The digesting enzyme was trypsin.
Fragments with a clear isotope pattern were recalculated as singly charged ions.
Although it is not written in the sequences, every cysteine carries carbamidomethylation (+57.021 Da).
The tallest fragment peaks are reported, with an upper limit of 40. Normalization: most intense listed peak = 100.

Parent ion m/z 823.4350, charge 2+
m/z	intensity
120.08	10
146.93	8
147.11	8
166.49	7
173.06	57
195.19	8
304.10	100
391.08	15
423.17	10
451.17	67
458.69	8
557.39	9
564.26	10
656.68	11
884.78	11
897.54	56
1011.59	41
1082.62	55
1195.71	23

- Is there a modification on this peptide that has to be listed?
  The answer is yes: carbamylation on the N-terminus.

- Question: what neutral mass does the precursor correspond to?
  M = (m/z − 1.00728) × 2 = 1644.855 Da.

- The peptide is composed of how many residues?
  Length: 14 residues.

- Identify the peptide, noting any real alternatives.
  [+43.0058]-EMFLANPDQLALLK 0.90

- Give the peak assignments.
  y1 +K	147.11
y8	897.54
y9 +N	1011.59
y10 +A	1082.62
y11 +L	1195.71
b1 +[+43.0058]-E	173.06
b2 +M	304.10
b3 +F	451.17
a3	423.17
imm(F)	120.08

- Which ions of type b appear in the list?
  b1, b2 and b3.

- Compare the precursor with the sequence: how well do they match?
  The theoretical value, m/z 823.4345, yields a relative error of +0.6 ppm.